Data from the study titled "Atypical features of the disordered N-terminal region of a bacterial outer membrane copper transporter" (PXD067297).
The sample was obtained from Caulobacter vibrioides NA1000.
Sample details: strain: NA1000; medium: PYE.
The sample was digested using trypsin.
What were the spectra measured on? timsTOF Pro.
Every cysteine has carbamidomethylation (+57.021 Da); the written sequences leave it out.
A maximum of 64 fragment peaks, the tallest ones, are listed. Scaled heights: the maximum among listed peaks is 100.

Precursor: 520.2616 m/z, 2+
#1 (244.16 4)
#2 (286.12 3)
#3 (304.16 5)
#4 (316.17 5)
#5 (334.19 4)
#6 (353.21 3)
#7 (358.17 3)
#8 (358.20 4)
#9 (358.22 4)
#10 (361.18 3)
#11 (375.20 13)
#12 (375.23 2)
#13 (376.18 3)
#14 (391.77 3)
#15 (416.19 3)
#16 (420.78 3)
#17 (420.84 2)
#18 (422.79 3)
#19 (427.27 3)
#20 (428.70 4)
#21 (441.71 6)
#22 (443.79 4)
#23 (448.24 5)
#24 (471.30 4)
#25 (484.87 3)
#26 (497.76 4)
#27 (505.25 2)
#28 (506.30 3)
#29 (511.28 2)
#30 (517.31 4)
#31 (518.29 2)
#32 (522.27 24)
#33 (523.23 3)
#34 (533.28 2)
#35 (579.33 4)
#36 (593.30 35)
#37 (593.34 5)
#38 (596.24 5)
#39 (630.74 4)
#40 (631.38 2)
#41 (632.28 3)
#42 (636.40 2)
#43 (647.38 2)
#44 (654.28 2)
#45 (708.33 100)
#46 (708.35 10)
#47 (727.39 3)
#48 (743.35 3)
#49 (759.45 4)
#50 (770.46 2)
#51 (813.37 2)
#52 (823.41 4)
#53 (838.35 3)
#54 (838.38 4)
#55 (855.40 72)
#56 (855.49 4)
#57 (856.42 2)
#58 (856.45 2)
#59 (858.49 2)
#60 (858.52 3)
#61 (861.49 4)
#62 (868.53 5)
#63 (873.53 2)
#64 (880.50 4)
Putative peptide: ALFDAFAER (0.99)
Modifications: none | Molecular formula: C48H70N12O14 | Error: -4.6 ppm | Measured neutral mass: 1038.509 Da
Peak assignments:
304.16: y2
358.17: y3-NH3
375.20: y3
376.18: internal LFD
522.27: y4
593.30: y5
708.33: y6
855.40: y7